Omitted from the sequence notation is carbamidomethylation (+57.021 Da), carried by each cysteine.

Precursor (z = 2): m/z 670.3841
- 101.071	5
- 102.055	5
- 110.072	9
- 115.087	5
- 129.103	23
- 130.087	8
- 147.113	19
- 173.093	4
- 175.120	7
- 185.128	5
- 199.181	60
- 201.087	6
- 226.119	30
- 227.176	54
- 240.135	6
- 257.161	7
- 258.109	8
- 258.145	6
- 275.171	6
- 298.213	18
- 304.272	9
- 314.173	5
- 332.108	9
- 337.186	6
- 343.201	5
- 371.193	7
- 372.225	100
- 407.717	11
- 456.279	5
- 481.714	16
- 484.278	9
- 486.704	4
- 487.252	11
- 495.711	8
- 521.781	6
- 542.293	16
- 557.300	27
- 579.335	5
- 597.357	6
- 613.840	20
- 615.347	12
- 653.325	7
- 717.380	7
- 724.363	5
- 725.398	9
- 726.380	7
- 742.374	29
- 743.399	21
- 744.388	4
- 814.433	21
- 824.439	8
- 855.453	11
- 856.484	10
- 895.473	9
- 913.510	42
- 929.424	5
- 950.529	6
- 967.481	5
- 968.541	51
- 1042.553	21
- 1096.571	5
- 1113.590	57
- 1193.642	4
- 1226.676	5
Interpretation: ILAEGLQKDPQK
Confidence: confident, 99%
PTMs: none
Chemical formula: C59H102N16O19
Explained intensity: 76%
Cleavages seen: 11 of 11
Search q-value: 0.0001
Annotated peaks: [(101.071, "imm. Q"), (102.055, "imm. E"), (129.103, "y1-H2O"), (130.087, "y1-NH3"), (147.113, "y1"), (173.093, "internal-AE-CO"), (185.128, "internal-LA"), (199.181, "a2"), (201.087, "internal-AE"), (226.119, "internal-PQ"), (227.176, "b2"), (257.161, "y2-H2O"), (258.109, "internal-AEG"), (258.145, "y2-NH3"), (275.171, "y2"), (298.213, "b3"), (314.173, "internal-LAE"), (371.193, "internal-LAEG"), (372.225, "y3"), (456.279, "a5"), (484.278, "b5"), (487.252, "y4"), (521.781, "y9 2+"), (557.300, "y10 2+"), (597.357, "b6"), (613.840, "y11 2+"), (615.347, "y5"), (725.398, "y6-H2O"), (726.380, "y6-NH3"), (743.399, "y6"), (856.484, "y7"), (913.510, "y8"), (950.529, "b9-H2O"), (968.541, "b9"), (1042.553, "y9"), (1096.571, "y10-NH3"), (1113.590, "y10"), (1193.642, "b11"), (1226.676, "y11")]

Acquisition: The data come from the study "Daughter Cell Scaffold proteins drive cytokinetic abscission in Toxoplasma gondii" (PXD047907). Species of origin: Toxoplasma gondii GT1. enzyme=trypsin. Acquisition instrument: Q Exactive.